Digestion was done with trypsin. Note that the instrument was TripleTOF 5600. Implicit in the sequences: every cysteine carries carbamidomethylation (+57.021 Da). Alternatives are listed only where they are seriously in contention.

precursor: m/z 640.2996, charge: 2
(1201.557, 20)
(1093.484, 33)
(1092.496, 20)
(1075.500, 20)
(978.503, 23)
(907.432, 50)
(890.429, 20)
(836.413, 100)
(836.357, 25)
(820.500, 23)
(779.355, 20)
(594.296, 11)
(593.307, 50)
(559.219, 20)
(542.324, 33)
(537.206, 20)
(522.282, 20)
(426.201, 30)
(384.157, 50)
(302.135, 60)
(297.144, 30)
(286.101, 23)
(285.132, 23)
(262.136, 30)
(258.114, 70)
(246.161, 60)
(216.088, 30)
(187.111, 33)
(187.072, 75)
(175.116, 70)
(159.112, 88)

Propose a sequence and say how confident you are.
SVDAAGGEAFEAR - 0.99

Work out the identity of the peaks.
159.11 a2
175.12 y1
187.11 b2
302.14 b3
426.20 b5-H2O
593.31 y5
779.36 y7
907.43 y9
1075.50 y11-H2O
1093.48 y11

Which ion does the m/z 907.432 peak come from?
What appears at m/z 907.432 is y9, namely the last 9 residues (AGGEAFEAR), charge 1+.

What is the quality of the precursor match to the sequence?
The calculated m/z is 640.2993, so the error is +0.5 ppm.